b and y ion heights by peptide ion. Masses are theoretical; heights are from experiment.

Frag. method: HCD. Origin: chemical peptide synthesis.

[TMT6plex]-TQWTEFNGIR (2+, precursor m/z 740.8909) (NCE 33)
175.12, 1.00 y1+
288.20, 0.06 y2+
331.22, 0.62 b1+
345.22, 0.16 y3+
459.28, 0.66 b2+
606.34, 0.69 y5+
645.36, 0.39 b3+
735.38, 0.18 y6+
746.40, 0.27 b4+
836.43, 0.35 y7+
875.45, 0.71 b5+
1022.51, 0.66 y8+
1136.56, 0.19 b7+
1150.56, 0.43 y9+
1193.58, 0.40 b8+
1306.66, 0.24 b9+

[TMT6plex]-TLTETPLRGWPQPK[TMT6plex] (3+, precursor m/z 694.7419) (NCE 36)
237.17, 0.02 y2++
331.22, 0.25 b1+
349.72, 0.09 y4++
376.28, 0.59 y1+
444.30, 0.18 b2+
473.33, 1.00 y2+
545.35, 0.11 b3+
549.32, 0.07 y7++
571.34, 0.18 b8++
599.85, 0.07 b9++
601.39, 0.05 y3+
654.39, 0.23 y9++
674.39, 0.39 b4+
692.89, 0.14 b10++
698.44, 0.57 y4+
704.92, 0.50 y10++
769.44, 0.11 y11++
775.44, 0.43 b5+
805.45, 0.18 b12++
819.96, 0.20 y12++
853.97, 0.05 b13++
872.49, 0.05 b6+
876.50, 0.32 y13++
884.52, 0.09 y5+
941.54, 0.32 y6+
985.58, 0.09 b7+
1307.78, 0.05 y9+
1384.78, 0.05 b10+
1481.83, 0.05 b11+
1609.89, 0.05 b12+

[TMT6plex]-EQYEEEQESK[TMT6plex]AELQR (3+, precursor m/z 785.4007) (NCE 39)
175.12, 0.84 y1+
303.18, 0.15 y2+
359.21, 0.91 b1+
416.26, 0.44 y3+
487.27, 1.00 b2+
530.82, 0.08 y7++
545.30, 0.09 y4+
616.34, 0.24 y5+
650.33, 0.55 b3+
659.37, 0.03 y9++
723.89, 0.03 y10++
779.38, 0.74 b4+
869.93, 0.07 b10++
908.42, 0.49 b5+
969.97, 0.03 b12++
973.60, 0.04 y6+
1037.46, 0.30 b6+
1060.63, 0.14 y7+
1165.52, 0.13 b7+
1189.67, 0.06 y8+
1294.56, 0.12 b8+
1317.73, 0.05 y9+
1381.60, 0.07 b9+
1446.78, 0.06 y10+
1575.82, 0.05 y11+
1704.86, 0.03 y12+

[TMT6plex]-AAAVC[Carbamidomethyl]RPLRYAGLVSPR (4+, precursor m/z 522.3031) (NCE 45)
175.12, 1.00 y1+
272.17, 0.20 y2+
301.21, 0.32 b1+
359.20, 0.36 y3+
372.24, 0.54 b2+
408.91, 0.07 b9+++
429.74, 0.15 b6++
443.28, 0.86 b3+
458.27, 0.33 y4+
462.28, 0.04 y12+++
505.95, 0.10 b12+++
534.81, 0.05 b8++
542.35, 0.22 b4+
543.65, 0.06 b13+++
566.34, 0.11 y10++
571.36, 0.12 y5+
576.67, 0.06 b14+++
614.86, 0.33 y11++
628.38, 0.26 y6+
699.41, 0.22 y7+
702.38, 0.10 b5+
758.42, 0.07 b12++
862.48, 0.19 y8+